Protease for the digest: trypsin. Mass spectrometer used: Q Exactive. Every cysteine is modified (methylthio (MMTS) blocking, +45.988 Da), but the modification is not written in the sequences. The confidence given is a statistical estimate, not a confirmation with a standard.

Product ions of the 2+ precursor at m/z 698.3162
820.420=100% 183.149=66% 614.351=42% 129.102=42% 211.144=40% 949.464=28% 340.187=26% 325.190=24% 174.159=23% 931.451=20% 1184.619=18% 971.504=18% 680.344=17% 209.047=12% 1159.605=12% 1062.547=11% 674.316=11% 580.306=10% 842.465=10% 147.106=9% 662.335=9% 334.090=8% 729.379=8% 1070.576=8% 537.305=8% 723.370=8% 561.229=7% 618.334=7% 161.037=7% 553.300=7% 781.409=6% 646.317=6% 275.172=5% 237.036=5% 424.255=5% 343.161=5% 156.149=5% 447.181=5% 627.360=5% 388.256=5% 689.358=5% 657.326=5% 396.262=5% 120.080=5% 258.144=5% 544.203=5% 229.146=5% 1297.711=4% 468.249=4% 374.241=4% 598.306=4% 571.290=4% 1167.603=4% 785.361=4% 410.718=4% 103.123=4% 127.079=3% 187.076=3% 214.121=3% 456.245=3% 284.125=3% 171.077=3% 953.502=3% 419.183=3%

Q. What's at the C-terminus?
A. It is lysine (K).

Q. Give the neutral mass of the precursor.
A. Result 1394.618 Da; calc: (m/z − 1.00728) × 2.

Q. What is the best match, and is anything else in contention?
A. SCPIEPGEYNIK
How sure: 99%
Lower-ranked matches: n/a

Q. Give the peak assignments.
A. y1-H2O = 129.102, b2 = 237.036, EPG internal = 284.125, b3 = 334.090, PIE internal = 340.187, y3 = 374.241, y7^2 = 410.718, y4 = 537.305, PGEYN internal = 561.229, y10^2 = 580.306, PGEYNI internal = 674.316, y6 = 723.370, y7 = 820.420, y8-H2O = 931.451, y8 = 949.464, y9 = 1062.547, y10 = 1159.605

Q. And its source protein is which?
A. Phosphatidylglycerol/phosphatidylinositol transfer protein (NPC2, Q12408), residues 122 to 133.